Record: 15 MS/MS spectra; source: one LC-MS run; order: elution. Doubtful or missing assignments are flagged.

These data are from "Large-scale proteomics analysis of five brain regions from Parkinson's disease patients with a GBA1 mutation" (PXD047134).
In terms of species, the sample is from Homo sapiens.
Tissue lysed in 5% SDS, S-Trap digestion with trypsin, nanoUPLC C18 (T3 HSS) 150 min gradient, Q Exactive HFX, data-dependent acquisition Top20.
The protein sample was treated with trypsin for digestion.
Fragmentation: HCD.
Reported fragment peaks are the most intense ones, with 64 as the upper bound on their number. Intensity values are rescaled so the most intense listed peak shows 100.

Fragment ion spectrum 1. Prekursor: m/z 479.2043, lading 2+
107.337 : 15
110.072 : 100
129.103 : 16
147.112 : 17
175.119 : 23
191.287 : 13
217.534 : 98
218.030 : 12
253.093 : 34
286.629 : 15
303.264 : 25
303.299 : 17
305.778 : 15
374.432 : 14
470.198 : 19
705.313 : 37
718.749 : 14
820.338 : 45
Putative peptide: HDSENAER (more likely than not)
Annotation: 110.072 -> imm. H, 175.119 -> y1, 253.093 -> b2, 470.198 -> precursor-H2O^2+, 705.313 -> y6, 820.338 -> y7

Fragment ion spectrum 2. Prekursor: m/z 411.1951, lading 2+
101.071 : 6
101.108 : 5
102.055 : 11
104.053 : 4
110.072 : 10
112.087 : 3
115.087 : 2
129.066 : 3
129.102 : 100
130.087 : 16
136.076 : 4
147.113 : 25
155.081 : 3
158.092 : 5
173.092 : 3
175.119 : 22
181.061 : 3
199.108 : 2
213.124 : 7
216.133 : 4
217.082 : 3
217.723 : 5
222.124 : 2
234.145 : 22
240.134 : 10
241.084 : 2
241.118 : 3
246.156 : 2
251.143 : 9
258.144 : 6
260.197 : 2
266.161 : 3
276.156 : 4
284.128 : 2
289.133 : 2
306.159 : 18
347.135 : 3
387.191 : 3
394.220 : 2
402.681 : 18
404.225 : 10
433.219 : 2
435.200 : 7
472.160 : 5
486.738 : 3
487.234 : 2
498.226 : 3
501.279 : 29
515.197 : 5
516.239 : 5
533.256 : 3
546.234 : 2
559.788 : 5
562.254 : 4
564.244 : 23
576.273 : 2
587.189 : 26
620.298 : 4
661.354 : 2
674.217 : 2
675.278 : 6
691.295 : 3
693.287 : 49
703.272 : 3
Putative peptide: not identified

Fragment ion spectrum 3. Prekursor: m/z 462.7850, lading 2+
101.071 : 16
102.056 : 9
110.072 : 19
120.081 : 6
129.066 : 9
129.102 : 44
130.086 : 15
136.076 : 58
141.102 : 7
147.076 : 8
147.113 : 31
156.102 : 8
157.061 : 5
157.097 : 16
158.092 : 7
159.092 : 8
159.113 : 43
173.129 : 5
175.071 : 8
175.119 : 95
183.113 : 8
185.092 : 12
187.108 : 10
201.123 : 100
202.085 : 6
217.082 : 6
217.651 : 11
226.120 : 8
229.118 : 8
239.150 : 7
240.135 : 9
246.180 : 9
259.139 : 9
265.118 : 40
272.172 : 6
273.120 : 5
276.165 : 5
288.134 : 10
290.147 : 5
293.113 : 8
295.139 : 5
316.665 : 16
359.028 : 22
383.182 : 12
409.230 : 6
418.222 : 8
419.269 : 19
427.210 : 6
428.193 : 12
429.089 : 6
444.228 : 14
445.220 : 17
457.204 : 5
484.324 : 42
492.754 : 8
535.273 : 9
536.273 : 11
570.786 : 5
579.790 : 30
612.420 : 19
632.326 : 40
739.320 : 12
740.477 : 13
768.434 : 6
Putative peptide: SPQKPIVR (highly likely)
Modified residues: none | Elemental formula: C41H73N13O11 | Calculated mass: 923.5553 Da | From protein: Serine/threonine-protein kinase B-raf (BRAF, P15056) | Order not fixed by the main ion series: P5-V7
Annotation: 101.071 -> imm. Q, 157.097 -> a2, 158.092 -> y1-NH3, 175.119 -> y1, 185.092 -> b2, 295.139 -> b3-H2O, 419.269 -> y7^2+, 484.324 -> y4, 612.420 -> y5, 740.477 -> y6

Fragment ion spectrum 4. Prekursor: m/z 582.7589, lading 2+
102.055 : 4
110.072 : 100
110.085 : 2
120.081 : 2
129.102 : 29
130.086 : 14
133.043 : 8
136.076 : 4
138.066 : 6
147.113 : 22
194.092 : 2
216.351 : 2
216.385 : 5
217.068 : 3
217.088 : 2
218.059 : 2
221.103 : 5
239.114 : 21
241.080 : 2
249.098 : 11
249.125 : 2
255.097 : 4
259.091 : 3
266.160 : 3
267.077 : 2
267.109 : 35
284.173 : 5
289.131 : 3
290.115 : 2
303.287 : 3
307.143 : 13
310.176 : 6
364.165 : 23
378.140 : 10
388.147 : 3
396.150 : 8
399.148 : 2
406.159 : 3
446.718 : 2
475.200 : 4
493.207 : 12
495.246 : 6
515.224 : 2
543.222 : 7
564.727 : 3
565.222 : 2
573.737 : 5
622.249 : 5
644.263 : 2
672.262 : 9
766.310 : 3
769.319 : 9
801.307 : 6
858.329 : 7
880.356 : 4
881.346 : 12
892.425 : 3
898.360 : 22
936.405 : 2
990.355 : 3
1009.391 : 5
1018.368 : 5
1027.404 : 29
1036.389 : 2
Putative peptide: TMDRFDDHK (about even)
Annotation: 110.072 -> imm. H, 120.081 -> imm. F, 129.102 -> y1-H2O, 130.086 -> y1-NH3, 147.113 -> y1, 249.098 -> y4-NH3^2+, 266.160 -> y2-H2O, 284.173 -> y2, 644.263 -> y5-NH3, 766.310 -> b6, 881.346 -> b7
Likely interfering peptide: HEEFEEGC[Carbamidomethyl]K, charge 2, m/z 582.74; its peaks: 267.109 -> b2, 307.143 -> y2, 364.165 -> y3, 396.150 -> b3, 493.207 -> y4, 543.222 -> b4, 622.249 -> y5, 672.262 -> b5, 769.319 -> y6, 801.307 -> b6, 858.329 -> b7, 898.360 -> y7, 1027.404 -> y8

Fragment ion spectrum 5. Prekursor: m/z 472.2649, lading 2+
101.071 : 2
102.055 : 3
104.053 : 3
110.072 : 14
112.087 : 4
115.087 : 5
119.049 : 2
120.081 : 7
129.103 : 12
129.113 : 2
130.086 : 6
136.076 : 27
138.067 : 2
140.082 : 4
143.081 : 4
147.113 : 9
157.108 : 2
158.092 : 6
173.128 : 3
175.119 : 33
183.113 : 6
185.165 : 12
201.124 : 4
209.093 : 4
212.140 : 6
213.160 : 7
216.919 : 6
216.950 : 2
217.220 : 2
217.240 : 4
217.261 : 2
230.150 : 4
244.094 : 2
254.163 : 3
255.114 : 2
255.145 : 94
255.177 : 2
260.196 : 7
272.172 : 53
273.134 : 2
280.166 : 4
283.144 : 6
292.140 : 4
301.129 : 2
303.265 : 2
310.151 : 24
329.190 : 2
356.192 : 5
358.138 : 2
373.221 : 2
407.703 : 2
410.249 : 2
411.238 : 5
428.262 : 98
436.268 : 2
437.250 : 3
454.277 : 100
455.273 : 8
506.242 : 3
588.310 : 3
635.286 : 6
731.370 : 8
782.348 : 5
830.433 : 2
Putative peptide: LVDQNLNK (less likely)
Annotation: 101.071 -> imm. Q, 129.103 -> y1-H2O, 130.086 -> y1-NH3, 147.113 -> y1, 185.165 -> a2, 213.160 -> b2, 731.370 -> y6, 830.433 -> y7

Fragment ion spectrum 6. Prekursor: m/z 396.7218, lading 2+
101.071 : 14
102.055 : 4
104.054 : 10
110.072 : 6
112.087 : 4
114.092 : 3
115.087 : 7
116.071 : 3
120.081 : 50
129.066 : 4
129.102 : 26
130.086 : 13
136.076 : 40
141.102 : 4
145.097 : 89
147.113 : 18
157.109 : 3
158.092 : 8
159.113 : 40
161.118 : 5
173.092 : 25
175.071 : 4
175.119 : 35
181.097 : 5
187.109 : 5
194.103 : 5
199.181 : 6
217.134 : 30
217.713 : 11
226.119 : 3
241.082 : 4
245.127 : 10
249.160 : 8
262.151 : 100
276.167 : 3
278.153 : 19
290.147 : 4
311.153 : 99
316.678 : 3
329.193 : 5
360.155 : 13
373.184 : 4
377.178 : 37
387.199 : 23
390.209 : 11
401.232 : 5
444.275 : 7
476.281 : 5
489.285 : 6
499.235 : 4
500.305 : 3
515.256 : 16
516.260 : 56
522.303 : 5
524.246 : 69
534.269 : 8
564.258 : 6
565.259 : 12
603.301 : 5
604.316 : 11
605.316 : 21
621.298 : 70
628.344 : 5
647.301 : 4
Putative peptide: AAQFVTR (less likely)
Annotation: 101.071 -> imm. Q, 112.087 -> imm. R-NH3, 115.087 -> a2, 120.081 -> imm. F, 157.109 -> y1-H2O, 158.092 -> y1-NH3, 175.119 -> y1, 276.167 -> y2, 316.678 -> y5-H2O^2+, 522.303 -> y4

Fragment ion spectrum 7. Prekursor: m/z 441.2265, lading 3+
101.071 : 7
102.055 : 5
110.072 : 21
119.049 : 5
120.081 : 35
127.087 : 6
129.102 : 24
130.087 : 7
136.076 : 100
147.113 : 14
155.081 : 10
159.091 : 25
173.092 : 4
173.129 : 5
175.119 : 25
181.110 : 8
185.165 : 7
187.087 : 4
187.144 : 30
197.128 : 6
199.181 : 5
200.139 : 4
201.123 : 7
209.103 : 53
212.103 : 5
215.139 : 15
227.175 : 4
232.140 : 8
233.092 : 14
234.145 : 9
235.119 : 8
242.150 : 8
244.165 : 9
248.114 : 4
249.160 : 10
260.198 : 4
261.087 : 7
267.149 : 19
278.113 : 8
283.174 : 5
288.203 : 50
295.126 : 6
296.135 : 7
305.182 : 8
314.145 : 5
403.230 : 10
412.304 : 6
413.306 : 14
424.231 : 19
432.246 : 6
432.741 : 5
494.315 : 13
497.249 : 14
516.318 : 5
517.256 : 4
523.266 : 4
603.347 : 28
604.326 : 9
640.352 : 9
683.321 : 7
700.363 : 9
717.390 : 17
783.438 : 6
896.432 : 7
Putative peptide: no peptide assigned

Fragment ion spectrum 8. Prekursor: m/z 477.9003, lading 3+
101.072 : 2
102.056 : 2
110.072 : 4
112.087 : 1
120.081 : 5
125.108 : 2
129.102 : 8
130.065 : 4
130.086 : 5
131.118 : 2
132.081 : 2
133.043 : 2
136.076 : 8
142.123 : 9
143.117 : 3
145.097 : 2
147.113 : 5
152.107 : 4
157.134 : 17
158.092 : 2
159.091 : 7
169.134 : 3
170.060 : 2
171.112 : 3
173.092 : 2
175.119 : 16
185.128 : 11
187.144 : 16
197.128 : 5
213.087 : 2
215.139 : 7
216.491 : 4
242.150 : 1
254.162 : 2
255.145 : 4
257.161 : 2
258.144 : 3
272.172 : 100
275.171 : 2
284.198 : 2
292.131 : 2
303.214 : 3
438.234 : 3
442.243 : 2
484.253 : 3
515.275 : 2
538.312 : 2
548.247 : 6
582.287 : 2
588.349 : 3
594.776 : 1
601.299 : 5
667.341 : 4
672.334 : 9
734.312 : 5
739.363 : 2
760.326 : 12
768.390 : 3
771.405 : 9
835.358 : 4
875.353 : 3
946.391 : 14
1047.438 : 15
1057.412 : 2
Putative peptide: unassigned
Seems to contain ions of: ALVAYYQK, charge 2, m/z 478.27; its peaks: 147.113 -> y1, 185.128 -> b2, 275.171 -> y2, 284.198 -> b3, 438.234 -> y3, 601.299 -> y4, 672.334 -> y5, 771.405 -> y6

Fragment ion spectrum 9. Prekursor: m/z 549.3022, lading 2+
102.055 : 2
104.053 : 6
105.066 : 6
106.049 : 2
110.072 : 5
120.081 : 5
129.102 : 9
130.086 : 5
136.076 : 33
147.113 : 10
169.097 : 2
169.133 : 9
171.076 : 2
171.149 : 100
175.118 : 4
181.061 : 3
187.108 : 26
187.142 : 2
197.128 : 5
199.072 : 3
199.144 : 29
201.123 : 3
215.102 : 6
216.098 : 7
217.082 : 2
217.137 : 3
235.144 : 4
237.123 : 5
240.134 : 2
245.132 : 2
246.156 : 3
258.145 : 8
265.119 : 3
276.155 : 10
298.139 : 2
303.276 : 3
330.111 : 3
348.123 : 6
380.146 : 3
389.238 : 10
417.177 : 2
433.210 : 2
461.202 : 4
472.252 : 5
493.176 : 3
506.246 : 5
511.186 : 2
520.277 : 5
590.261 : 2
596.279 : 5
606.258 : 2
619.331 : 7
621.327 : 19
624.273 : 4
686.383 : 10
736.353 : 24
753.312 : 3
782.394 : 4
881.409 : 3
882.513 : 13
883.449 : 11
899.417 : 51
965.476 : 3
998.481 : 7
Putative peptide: SQPVTLPEAR (more likely than not)
Annotation: 102.055 -> imm. E, 175.118 -> y1, 199.072 -> b2-NH3, 216.098 -> b2, 246.156 -> y2, 472.252 -> y4, 686.383 -> y6, 882.513 -> y8
Likely interfering peptide: VVYDTMIEK, charge 2, m/z 549.28; its peaks: 147.113 -> y1, 199.144 -> b2, 276.155 -> y2, 389.238 -> y3, 520.277 -> y4, 621.327 -> y5, 736.353 -> y6, 899.417 -> y7, 998.481 -> y8

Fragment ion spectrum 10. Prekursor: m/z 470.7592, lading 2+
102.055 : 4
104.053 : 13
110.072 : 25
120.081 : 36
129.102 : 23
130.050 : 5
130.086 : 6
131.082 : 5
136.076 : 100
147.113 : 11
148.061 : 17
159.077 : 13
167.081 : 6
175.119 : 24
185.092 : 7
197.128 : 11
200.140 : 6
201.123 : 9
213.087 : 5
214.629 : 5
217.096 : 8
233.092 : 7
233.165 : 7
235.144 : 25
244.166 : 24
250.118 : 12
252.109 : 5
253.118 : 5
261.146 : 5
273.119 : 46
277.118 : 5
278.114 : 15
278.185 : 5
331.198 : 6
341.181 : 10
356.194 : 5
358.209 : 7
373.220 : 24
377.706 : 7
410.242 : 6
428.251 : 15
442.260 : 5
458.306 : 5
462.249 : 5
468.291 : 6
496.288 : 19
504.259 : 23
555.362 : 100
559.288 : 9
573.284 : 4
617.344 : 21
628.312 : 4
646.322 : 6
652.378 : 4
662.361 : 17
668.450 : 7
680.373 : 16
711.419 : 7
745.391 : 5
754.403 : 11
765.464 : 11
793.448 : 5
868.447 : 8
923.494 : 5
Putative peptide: KAGESHRR (less likely) / FLASIFDK (less likely)
More than one peptide fits the precursor and some of the fragments.
Annotation for the first candidate: 102.055 -> imm. E, 110.072 -> imm. H, 175.119 -> y1, 185.092 -> b4-NH3^2+, 200.140 -> b2, 462.249 -> precursor-NH3^2+
Likely interfering peptide: TGNIPALVR, charge 2, m/z 470.78; its peaks: 159.077 -> b2, 273.119 -> b3, 458.306 -> y4, 555.362 -> y5, 668.450 -> y6

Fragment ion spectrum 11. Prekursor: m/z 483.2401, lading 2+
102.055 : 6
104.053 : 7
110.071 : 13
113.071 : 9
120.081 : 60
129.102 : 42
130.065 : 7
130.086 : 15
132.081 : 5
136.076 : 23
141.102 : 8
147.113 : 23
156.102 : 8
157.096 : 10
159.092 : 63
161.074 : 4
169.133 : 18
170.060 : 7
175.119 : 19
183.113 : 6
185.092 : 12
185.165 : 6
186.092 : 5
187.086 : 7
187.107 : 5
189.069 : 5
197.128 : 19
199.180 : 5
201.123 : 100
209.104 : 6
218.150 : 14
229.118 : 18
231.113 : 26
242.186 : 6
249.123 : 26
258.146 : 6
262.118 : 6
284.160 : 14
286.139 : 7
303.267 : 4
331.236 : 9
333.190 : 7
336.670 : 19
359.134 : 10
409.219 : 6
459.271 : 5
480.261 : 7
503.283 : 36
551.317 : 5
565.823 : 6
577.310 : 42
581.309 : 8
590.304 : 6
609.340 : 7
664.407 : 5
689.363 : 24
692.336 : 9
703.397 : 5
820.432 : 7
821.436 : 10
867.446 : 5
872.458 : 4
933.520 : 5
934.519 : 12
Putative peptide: EFWGDIAK (highly likely)
Modified residues: none | Elemental formula: C46H64N10O13 | Calculated mass: 964.4654 Da | From protein: Acetyl-coenzyme A synthetase, cytoplasmic (ACSS2, Q9NR19) | Order not fixed by the main ion series: E1-F2, G4-D5
Annotation: 102.055 -> a1, 120.081 -> imm. F, 129.102 -> y1-H2O, 130.086 -> y1-NH3, 147.113 -> y1, 159.092 -> imm. W, 201.123 -> y2-NH3, 218.150 -> y2, 249.123 -> a2, 286.139 -> int GDI, 331.236 -> y3, 336.670 -> y6-NH3^2+, 359.134 -> int WGD, 503.283 -> y5, 689.363 -> y6
Likely interfering peptide: DISPVLKDPASFR, charge 3, m/z 482.27; its peaks: 175.119 -> y1, 229.118 -> b2, 409.219 -> y3, 577.310 -> y5, 692.336 -> y6, 820.432 -> y7, 933.520 -> y8

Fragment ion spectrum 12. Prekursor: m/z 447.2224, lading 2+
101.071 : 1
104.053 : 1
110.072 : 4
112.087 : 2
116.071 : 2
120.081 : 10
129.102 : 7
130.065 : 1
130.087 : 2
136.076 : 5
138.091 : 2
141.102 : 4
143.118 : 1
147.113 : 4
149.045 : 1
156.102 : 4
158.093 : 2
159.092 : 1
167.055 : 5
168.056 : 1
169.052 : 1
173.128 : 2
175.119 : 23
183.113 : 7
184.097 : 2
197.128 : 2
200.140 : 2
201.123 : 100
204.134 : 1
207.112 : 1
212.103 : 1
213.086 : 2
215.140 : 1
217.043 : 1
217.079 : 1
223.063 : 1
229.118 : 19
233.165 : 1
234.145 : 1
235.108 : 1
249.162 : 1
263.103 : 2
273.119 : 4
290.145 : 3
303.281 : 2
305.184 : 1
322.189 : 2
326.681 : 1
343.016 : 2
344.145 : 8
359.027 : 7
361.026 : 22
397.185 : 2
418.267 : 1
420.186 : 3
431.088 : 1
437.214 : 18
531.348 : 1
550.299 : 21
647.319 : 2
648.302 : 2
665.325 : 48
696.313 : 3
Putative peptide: DLDIFDR (more likely than not)
Annotation: 112.087 -> imm. R-NH3, 120.081 -> imm. F, 158.093 -> y1-NH3, 175.119 -> y1, 201.123 -> a2, 229.118 -> b2, 235.108 -> int FD-CO, 263.103 -> int FD, 273.119 -> y2-NH3, 290.145 -> y2, 344.145 -> b3, 420.186 -> y3-NH3, 437.214 -> y3, 550.299 -> y4, 647.319 -> y5-H2O, 648.302 -> y5-NH3, 665.325 -> y5

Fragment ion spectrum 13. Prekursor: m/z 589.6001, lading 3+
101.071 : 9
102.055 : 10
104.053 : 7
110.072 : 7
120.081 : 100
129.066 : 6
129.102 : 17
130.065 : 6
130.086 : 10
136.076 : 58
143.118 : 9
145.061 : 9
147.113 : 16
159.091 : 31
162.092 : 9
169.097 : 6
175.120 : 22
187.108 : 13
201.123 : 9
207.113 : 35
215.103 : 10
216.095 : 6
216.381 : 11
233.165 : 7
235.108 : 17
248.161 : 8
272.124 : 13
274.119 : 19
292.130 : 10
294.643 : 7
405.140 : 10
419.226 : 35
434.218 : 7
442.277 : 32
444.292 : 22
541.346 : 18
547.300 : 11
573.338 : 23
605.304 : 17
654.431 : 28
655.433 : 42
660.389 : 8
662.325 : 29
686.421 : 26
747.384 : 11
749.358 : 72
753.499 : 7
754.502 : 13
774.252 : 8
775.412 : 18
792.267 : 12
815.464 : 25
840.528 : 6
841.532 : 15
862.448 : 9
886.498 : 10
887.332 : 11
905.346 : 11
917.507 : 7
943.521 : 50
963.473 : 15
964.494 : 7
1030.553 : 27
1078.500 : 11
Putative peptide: no reliable match
Seems to contain ions of: VDGMDILC[Carbamidomethyl]VR, charge 2, m/z 589.29; its peaks: 175.120 -> y1, 215.103 -> b2, 272.124 -> b3, 434.218 -> y3, 547.300 -> y4, 660.389 -> y5, 775.412 -> y6, 963.473 -> y8, 1078.500 -> y9

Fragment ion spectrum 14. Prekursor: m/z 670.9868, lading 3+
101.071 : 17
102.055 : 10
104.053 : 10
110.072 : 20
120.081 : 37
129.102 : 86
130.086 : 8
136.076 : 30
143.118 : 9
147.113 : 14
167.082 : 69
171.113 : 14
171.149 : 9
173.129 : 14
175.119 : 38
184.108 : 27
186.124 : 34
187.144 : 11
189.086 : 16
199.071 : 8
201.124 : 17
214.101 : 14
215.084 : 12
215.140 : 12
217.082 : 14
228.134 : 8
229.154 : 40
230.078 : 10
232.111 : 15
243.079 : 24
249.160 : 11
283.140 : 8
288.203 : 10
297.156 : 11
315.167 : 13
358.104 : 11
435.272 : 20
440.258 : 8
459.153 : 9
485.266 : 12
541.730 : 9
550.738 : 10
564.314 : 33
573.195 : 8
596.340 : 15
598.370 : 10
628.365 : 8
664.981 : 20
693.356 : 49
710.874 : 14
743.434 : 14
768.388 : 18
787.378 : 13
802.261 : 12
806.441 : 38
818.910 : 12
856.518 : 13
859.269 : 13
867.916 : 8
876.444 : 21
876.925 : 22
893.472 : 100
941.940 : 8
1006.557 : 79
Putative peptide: no reliable match

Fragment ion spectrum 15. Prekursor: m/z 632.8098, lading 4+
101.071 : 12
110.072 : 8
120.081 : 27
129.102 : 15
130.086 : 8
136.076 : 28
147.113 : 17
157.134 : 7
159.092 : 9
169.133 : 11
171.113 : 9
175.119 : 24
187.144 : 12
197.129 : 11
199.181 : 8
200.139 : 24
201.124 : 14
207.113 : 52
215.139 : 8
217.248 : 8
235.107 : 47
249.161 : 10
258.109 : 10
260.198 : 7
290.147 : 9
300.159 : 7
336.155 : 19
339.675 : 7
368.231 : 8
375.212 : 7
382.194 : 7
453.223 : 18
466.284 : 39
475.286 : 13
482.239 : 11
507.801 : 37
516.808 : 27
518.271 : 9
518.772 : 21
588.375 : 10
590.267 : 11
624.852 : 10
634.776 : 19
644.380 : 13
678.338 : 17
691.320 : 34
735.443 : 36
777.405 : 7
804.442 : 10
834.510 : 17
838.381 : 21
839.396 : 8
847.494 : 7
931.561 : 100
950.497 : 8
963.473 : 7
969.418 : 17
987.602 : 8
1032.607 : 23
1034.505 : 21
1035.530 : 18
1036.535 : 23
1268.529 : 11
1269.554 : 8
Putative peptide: none found